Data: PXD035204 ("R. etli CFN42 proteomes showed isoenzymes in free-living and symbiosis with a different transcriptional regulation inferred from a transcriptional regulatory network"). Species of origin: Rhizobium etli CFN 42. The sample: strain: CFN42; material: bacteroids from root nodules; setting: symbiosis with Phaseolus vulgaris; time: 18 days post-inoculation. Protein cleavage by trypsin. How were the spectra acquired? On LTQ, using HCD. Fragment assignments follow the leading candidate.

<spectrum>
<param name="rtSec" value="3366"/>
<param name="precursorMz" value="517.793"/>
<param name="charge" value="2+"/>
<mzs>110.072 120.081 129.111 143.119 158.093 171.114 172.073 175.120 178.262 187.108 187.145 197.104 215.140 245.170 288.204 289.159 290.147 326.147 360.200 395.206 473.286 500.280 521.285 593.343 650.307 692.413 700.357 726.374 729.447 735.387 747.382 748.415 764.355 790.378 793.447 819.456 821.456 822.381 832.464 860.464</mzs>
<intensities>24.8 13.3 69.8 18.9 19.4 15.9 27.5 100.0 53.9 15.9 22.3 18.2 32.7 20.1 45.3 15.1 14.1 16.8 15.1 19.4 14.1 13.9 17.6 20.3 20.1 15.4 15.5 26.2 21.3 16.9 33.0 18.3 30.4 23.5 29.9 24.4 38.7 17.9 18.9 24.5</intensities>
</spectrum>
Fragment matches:
m/z 175.12: y1 +R
m/z 288.20: y2 +I
m/z 593.34: y5 +TFG
m/z 692.41: y6 +V
m/z 821.46: y7 +E
m/z 747.38: b7
m/z 860.46: b8 +I
m/z 158.09: y1-NH3
m/z 197.10: b2-NH3
m/z 326.15: b3-NH3
m/z 120.08: F immonium
Candidate sequences:
* GREVTFGIR - secure, 99%
Modifications: none | Theoretical neutral mass: 1033.5669 Da | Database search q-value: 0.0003 | Protein match: Alkanesulfonate monooxygenase (ssuD, Q2K7H6) | Position in protein: 224-232 | Neutral mass: 1033.571 Da